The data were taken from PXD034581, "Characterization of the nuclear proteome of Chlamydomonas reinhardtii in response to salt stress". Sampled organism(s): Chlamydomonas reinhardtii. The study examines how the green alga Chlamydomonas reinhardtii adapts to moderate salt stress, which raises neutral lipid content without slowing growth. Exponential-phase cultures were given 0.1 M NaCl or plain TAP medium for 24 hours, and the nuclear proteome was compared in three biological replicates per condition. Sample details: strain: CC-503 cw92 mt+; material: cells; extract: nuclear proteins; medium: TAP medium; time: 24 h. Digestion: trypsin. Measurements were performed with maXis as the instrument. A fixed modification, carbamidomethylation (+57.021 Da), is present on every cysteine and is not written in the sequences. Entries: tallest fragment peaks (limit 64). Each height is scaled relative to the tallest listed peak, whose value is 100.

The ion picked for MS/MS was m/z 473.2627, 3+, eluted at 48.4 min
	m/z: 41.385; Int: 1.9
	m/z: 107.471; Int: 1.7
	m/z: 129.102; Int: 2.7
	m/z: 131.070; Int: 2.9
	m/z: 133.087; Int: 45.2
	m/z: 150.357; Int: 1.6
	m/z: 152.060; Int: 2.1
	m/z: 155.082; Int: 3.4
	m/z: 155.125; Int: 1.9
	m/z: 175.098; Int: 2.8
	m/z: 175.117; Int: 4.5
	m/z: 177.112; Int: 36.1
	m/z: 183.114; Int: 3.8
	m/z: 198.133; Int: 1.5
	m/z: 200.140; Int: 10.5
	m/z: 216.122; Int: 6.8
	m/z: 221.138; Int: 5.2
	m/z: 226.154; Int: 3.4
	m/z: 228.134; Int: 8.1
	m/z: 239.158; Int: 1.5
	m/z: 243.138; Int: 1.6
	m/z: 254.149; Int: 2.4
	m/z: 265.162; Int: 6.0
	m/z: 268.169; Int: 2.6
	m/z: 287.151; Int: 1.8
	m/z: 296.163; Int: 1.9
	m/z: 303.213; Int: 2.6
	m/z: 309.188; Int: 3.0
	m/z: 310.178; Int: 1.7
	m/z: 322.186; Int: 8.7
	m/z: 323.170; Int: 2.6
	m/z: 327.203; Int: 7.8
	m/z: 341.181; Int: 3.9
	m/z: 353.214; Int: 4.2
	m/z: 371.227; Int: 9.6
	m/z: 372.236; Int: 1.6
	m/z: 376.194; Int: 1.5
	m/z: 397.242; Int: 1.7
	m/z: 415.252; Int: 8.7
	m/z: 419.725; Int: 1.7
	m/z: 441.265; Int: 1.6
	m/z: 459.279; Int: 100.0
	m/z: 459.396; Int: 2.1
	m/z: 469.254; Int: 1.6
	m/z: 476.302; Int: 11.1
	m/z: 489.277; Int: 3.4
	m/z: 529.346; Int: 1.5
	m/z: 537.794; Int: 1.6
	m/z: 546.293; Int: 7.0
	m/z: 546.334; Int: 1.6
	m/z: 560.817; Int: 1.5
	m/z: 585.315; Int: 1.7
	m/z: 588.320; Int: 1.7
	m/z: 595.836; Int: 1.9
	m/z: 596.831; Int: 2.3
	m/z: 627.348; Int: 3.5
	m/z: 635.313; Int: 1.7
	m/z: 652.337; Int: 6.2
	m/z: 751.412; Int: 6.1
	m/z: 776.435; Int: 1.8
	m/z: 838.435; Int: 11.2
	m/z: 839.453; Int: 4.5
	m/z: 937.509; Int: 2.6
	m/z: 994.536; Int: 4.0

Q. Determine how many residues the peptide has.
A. The peptide is 13 residues long.

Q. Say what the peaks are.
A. 175.12: y1 | 200.14: a2 | 228.13: b2 | 254.15: internal VPG | 303.21: y2 | 309.19: b3-H2O | 310.18: b3-NH3 | 327.20: b3 | 341.18: internal PGVS | 419.73: y7^2+ | 469.25: y8^2+ | 489.28: y4 | 546.29: y10^2+ | 595.84: y11^2+ | 635.31: y5-NH3 | 652.34: y5 | 751.41: y6 | 838.44: y7 | 937.51: y8 | 994.54: y9

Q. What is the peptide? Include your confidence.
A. NLVPGVSVYGEKR
Assignment confidence: confident

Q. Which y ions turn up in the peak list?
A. y1, y2, y4, y5, y6, y7, y8, y9, y10 and y11.

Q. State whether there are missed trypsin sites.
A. Number missed: 1, directly after K12.